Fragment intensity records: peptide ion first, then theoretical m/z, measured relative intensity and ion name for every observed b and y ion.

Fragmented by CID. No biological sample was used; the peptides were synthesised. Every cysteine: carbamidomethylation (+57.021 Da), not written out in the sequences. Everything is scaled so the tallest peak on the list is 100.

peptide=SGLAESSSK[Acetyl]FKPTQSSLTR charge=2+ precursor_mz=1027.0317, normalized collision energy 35
389.251 [1.0] <y3>
458.225 [2.0] <b5>
476.283 [1.0] <y4>
509.288 [1.0] <y9^2>
545.257 [2.0] <b6>
563.315 [6.0] <y5>
631.325 [2.0] <b12^2>
632.289 [1.0] <b7>
691.373 [3.0] <y6>
711.391 [2.0] <y12^2>
745.878 [1.0] <b14^2>
754.907 [3.0] <y13^2>
789.394 [1.0] <b15^2>
792.421 [3.0] <y7>
798.423 [15.0] <y14^2>
862.944 [5.0] <y15^2>
889.426 [100.0] <b9>
898.463 [8.0] <y16^2>
955.005 [8.0] <y17^2>
983.516 [3.0] <y18^2>
1017.569 [34.0] <y9>
1036.495 [3.0] <b10>
1164.637 [29.0] <y10>
1334.743 [7.0] <y11>
1362.690 [2.0] <b13>
1421.775 [8.0] <y12>
1490.749 [4.0] <b14>
1508.807 [6.0] <y13>
1595.839 [9.0] <y14>
1724.881 [1.0] <y15>

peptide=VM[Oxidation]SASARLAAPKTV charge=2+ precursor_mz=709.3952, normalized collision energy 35
444.282 [28.9] <y4>
515.319 [11.5] <y5>
536.284 [3.8] <b11^2>
563.249 [1.9] <b6>
586.356 [7.7] <y6>
600.332 [9.6] <b12^2>
650.856 [55.8] <b13^2>
659.861 [11.5] <y13^2>
699.440 [3.8] <y7>
832.435 [5.8] <b8>
855.541 [1.9] <y8>
903.472 [23.1] <b9>
926.578 [1.9] <y9>
974.509 [100.0] <b10>
1013.610 [3.8] <y10>
1171.679 [3.8] <y12>
1199.656 [5.8] <b12>

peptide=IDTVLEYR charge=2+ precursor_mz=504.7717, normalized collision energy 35
229.118 [23.7] <b2>
330.166 [15.8] <b3>
338.182 [23.7] <y2>
340.192 [13.2] <y5^2>
390.716 [15.8] <y6^2>
429.234 [34.2] <b4>
448.230 [23.7] <y7^2>
467.225 [65.8] <y3>
542.318 [18.4] <b5>
580.309 [100.0] <y4>
671.361 [36.8] <b6>
679.377 [63.1] <y5>
780.425 [55.3] <y6>
834.424 [2.6] <b7>
895.452 [13.2] <y7>

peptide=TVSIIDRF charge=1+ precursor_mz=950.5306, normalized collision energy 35
322.187 [87.0] <y2>
401.239 [6.5] <b4>
437.214 [4.3] <y3>
514.324 [4.3] <b5>
550.298 [4.3] <y4>
629.350 [8.7] <b6>
663.382 [8.7] <y5>
750.414 [19.6] <y6>
785.452 [100.0] <b7>
849.483 [4.3] <y7>